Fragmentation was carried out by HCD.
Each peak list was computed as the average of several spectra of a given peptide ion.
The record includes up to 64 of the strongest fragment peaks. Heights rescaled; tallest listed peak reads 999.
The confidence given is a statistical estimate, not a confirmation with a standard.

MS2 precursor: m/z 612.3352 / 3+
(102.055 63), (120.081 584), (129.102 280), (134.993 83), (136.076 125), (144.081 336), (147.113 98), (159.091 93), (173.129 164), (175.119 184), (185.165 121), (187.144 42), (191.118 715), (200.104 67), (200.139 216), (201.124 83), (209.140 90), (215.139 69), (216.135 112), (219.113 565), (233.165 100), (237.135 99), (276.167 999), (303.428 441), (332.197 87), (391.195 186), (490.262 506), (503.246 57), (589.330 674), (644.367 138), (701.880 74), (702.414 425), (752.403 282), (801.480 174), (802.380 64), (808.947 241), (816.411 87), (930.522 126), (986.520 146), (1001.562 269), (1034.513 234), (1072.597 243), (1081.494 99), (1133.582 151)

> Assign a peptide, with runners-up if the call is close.
AFITDSKAAEVLVVDTR - near certain

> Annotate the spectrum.
276.167 y2; 191.118 a2; 589.330 y5; 120.081 F immonium; 219.113 b2; 490.262 y4; 702.414 y6; 752.403 y14²⁺; 1001.562 y9; 1072.597 y10; 808.947 y15²⁺; 1034.513 b10; 200.139 KA internal; 391.195 y3; 175.119 y1; 801.480 y7; 1133.582 b11; 644.367 y12²⁺; 930.522 y8; 216.135 SK internal; 332.197 b3; 701.880 y13²⁺; 215.139 IT internal; 102.055 E immonium; 187.144 IT-CO internal

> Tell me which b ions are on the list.
b2, b3, b10 and b11.

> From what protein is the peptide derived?
Uncharacterized protein YncE (yncE, P76116), residues 245 to 261.